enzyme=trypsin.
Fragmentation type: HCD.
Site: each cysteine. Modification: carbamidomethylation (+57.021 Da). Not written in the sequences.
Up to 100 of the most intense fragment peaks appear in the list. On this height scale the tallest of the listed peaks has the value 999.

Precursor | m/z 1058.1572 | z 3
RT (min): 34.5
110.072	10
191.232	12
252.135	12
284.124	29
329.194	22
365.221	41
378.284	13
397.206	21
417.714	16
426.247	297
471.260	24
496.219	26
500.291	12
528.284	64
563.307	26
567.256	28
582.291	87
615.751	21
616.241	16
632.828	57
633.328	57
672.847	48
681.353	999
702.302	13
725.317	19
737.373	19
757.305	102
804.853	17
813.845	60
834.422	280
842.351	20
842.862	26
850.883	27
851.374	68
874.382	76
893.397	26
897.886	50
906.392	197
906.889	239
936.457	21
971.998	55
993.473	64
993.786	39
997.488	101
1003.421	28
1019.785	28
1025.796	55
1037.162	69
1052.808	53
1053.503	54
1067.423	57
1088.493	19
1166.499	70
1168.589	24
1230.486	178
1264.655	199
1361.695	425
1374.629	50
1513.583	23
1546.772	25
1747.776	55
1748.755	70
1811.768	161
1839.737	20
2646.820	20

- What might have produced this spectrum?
  ATGEHASM[Oxidation]HEYPGELGQPPGLYPSSHPPGR, near certain, 99%

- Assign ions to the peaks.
  110.072 imm. H
252.135 int PPG
284.124 int PGE
329.194 y3
365.221 int PPGL
397.206 int PGEL
417.714 y8(2+)
426.247 y4
496.219 b5
528.284 int PPGLY
563.307 y5
567.256 b6
582.291 int PGELGQ
615.751 b11(2+)
632.828 y12(2+)
633.328 y12(2+) 13C
672.847 y13-NH3(2+)
681.353 y13(2+)
737.373 y7
757.305 b14(2+)
804.853 b15-H2O(2+)
813.845 b15(2+)
834.422 y8
842.351 b16(2+)
874.382 b9-CH4SO
897.886 b17-NH3(2+)
906.392 b17(2+)
906.889 b17(2+) 13C
971.998 y19(2+)
997.488 y9
1003.421 b10-CH4SO
1067.423 b10
1088.493 b21(2+)
1230.486 b11
1264.655 y12
1361.695 y13
1513.583 b14
1546.772 y15
1747.776 b17-CH4SO
1811.768 b17